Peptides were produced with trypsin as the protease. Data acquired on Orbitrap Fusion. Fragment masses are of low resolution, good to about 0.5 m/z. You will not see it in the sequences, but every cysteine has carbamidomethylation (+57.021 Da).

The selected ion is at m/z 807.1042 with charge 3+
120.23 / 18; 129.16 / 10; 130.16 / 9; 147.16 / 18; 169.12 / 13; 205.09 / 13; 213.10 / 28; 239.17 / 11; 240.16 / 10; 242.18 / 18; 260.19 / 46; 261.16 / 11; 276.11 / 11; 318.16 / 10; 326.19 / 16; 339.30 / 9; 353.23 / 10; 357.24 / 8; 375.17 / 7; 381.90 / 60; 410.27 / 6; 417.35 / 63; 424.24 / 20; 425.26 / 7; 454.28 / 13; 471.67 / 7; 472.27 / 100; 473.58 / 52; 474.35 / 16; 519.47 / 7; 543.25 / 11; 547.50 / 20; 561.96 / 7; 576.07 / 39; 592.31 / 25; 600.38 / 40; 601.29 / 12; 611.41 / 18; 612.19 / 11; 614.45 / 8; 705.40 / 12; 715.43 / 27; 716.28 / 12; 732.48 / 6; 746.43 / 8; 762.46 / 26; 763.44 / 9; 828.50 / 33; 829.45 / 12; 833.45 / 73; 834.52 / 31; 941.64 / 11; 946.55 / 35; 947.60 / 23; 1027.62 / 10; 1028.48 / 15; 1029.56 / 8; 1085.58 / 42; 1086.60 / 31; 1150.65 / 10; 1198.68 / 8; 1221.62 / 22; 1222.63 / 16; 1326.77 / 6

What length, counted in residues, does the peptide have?
Peptide length = 26 residues.

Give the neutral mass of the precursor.
The m/z less the proton mass (1.00728), all multiplied by 3, is 2418.291 Da.

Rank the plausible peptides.
THGGAPAIGALFGAIGSLLDGAPDIK (confidence 99%)

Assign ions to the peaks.
147.16 is y1+ | 260.19 is y2+ | 375.17 is y3+ | 472.27 is y4+ | 600.38 is y6+ | 715.43 is y7+ | 828.50 is y8+ | 941.64 is y9+ | 1028.48 is y10+ | 1085.58 is y11+ | 1198.68 is y12+ | 1326.77 is y14+ | 239.17 is b2+ | 353.23 is b4+ | 424.24 is b5+ | 213.10 is b5++ | 592.31 is b7+ | 705.40 is b8+ | 762.46 is b9+ | 381.90 is b9++ | 833.45 is b10+ | 417.35 is b10++ | 946.55 is b11+ | 547.50 is b12++ | 1150.65 is b13+ | 576.07 is b13++ | 1221.62 is b14+ | 611.41 is b14++ | 129.16 is y1-H2O+ | 242.18 is y2-H2O+ | 357.24 is y3-H2O+ | 454.28 is y4-H2O+ | 543.25 is y5+ or y11++ | 425.26 is b5+ isotope | 601.29 is y6+ isotope | 716.28 is y7+ isotope | 763.44 is b9+ isotope | 834.52 is b10+ isotope | 947.60 is b11+ isotope | 1029.56 is y10+ isotope | 1086.60 is y11+ isotope | 1222.63 is b14+ isotope

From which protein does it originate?
Antibiotic biosynthesis monooxygenase (MSMEI_2623, I7G754), residues 62 to 87.